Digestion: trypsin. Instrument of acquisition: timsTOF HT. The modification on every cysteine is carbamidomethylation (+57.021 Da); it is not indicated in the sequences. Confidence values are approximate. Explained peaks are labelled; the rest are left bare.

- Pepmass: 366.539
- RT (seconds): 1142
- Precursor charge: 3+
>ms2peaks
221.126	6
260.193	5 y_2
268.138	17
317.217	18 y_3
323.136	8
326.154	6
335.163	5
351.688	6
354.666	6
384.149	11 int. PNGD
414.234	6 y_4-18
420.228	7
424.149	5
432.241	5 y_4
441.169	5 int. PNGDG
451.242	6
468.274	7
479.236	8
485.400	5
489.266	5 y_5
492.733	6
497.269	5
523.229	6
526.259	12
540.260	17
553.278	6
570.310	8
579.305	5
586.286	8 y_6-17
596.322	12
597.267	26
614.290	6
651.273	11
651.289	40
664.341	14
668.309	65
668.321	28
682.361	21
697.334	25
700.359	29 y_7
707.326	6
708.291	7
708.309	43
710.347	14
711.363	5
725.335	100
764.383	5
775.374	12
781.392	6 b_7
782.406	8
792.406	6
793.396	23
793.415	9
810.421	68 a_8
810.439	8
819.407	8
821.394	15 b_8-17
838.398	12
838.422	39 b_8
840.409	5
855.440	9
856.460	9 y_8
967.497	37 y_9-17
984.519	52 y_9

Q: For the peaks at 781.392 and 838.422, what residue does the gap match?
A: Gap 57.030: glycine (G), residue mass 57.021.

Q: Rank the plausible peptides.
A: IQRPNGDGLK
P(correct): 99%
Could also be: none found

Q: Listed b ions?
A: b7 and b8.